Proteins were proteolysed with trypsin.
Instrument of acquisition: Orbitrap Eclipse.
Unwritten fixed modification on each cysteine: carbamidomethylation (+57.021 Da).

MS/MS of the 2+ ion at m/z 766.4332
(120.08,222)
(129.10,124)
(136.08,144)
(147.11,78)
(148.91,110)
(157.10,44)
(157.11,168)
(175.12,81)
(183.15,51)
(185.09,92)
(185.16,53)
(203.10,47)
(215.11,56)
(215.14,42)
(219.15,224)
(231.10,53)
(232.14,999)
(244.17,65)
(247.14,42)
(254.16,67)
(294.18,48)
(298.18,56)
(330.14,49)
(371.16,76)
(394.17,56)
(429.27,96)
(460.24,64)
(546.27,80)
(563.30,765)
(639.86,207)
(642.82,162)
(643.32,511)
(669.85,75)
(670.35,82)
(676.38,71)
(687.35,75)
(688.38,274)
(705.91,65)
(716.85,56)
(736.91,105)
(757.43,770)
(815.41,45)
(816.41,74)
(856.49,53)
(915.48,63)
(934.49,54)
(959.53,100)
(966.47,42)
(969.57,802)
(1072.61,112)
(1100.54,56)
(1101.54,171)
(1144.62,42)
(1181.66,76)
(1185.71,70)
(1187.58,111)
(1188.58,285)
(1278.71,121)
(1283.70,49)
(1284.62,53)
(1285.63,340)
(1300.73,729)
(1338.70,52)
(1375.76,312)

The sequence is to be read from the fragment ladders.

The precursor at m/z 766.4332, charge 2+, has a neutral mass of 1530.852 Da.

Reading from the C-terminal end, the y series starts at water plus a proton (19.018):
y1 175.12: +156.10 = R
y2 232.14: +57.02 = G
y ion 856.49: +624.35 = a stretch that the mass alone does not identify
y ion 969.57: +113.08 = L/I
y ion 1181.66: +212.09 = a gap that fits D + P (order open)
y ion 1278.71: +97.05 = P
y ion 1375.76: +97.05 = P
Step from the last y ion to MH+: 156.10 = R

From a start of one proton (1.007), the b ions read from the N-terminal end:
b2 254.16: +253.15 = a gap that fits P + R (order open)
b ion 563.30: +309.14 = a stretch that the mass alone does not identify
b ion 676.38: +113.08 = L/I
b ion 959.53: +283.15 = a gap that fits P + W (order open)
b ion 1072.61: +113.08 = L/I
b ion 1185.71: +113.10 = L/I
b ion 1300.73: +115.02 = D
Gap from the last b ion to MH+ - H2O: 213.12 = a gap that fits G + R, or N + V (order open)

That gives RPP<212.09>L<283.15>LLDGR; these steps do not settle the rest. Read L as L or I.

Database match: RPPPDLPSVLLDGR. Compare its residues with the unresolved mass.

PD accounts for the 212.09 gap (calc. 212.080).
PSV accounts for the 283.15 gap (calc. 283.153).
Whole peptide: calculated 1530.852 Da, measured 1530.852.

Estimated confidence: near certain
Peak annotations: 157.10 [PS-CO internal]; 157.11 [y(1)-H2O]; 175.12 [y(1)]; 185.09 [PS internal]; 215.11 [y(2)-NH3]; 232.14 [y(2)]; 254.16 [b(2)]; 298.18 [LPS internal]; 330.14 [y(3)-NH3]; 546.27 [b(5)-NH3]; 563.30 [b(5)]; 639.86 [y(12) 2+]; 676.38 [b(6)]; 688.38 [y(13) 2+]; 757.43 [parent-H2O 2+]; 856.49 [y(8)]; 959.53 [b(9)]; 969.57 [y(9)]; 1072.61 [b(10)]; 1181.66 [y(11)]; 1185.71 [b(11)]; 1278.71 [y(12)]; 1283.70 [b(12)-NH3]; 1300.73 [b(12)]; 1375.76 [y(13)]